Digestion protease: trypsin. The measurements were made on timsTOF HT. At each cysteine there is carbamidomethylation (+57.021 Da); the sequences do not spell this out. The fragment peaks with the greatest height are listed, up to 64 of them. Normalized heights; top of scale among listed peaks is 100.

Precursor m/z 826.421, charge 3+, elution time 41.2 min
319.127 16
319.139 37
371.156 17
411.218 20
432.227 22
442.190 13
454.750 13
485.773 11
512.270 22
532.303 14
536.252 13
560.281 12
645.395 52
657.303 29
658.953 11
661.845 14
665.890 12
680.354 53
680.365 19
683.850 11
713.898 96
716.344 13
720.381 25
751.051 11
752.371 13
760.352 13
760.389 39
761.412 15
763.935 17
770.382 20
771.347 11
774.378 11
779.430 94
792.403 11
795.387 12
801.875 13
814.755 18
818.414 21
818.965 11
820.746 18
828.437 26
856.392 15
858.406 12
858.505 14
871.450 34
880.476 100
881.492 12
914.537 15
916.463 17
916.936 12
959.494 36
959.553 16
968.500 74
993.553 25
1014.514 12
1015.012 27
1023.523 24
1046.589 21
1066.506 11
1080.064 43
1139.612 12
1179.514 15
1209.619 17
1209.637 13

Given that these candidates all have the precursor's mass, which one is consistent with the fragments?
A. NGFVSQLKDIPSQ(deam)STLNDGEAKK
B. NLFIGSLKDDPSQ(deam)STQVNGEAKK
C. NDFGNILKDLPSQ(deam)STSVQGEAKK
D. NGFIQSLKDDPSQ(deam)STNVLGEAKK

Select D (NGFIQSLKDDPSQ(deam)STNVLGEAKK).

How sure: high, 95%
Assigned peaks:
532.30,y(5)+
645.40,y(6)+
858.51,y(8)+
959.55,y(9)+
1046.59,y(10)+
680.37,y(13)++
795.39,y(15)++
959.49,y(18)++
1023.52,y(19)++
1080.06,y(20)++
720.38,y(20)+++
319.14,b(3)+
432.23,b(4)+
560.28,b(5)+
760.39,b(7)+
716.34,b(13)++
916.94,b(17)++
1066.51,b(20)++
1014.51,y(19)-H2O++
1015.01,y(19)-NH3++
801.88,b(15)-NH3++
858.41,b(16)-H2O++
820.75,precursor-NH3+++